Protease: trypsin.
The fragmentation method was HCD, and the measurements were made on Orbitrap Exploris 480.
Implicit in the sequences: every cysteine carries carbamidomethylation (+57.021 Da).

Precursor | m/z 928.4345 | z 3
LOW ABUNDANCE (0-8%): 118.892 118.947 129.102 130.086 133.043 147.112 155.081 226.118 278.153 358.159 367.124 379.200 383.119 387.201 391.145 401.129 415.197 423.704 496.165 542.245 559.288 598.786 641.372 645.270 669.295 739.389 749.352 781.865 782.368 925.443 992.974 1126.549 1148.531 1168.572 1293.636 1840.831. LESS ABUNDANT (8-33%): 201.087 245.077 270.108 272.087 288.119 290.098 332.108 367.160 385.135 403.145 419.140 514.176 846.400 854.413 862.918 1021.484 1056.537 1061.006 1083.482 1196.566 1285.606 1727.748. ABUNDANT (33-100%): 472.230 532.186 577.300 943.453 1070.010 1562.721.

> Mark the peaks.
147.112 y1, 278.153 y2, 379.200 y3, 577.300 y5, 749.352 y7, 846.400 y8, 423.704 y8 2+, 943.453 y9, 472.230 y9 2+, 1056.537 y10, 1285.606 y13, 862.918 y17 2+, 992.974 y19 2+, 1021.484 y20 2+, 1070.010 y21 2+, 1126.549 y22 2+, 201.087 b2, 288.119 b3, 403.145 b4, 532.186 b5, 645.270 b6, 1727.748 b17, 1840.831 b18, 129.102 y1-H2O, 130.086 y1-NH3, 559.288 y5-H2O, 925.443 y9-H2O, 1061.006 y21-H2O 2+, 270.108 b3-H2O, 385.135 b4-H2O, 514.176 b5-H2O, 155.081 internal PG, 245.077 internal DE, 272.087 internal SSD-H2O, 290.098 internal SSD, 332.108 internal SDE, 358.159 internal DEL, 367.160 internal PPGD, 415.197 internal PGPY, 419.140 internal SSDE

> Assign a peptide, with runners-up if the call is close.
(ac)-ASSDELPGPYPARDGGDIPPGDPTTMK [near certain]

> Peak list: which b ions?
b2, b3, b4, b5, b6, b17 and b18.

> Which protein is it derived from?
BnaCnng34690D protein (BnaCnng34690D, A0A078J7H4, Brassica napus), residues 2 to 28 (shared; other genes: 1).

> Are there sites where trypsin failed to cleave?
Number missed: 1, directly after R13.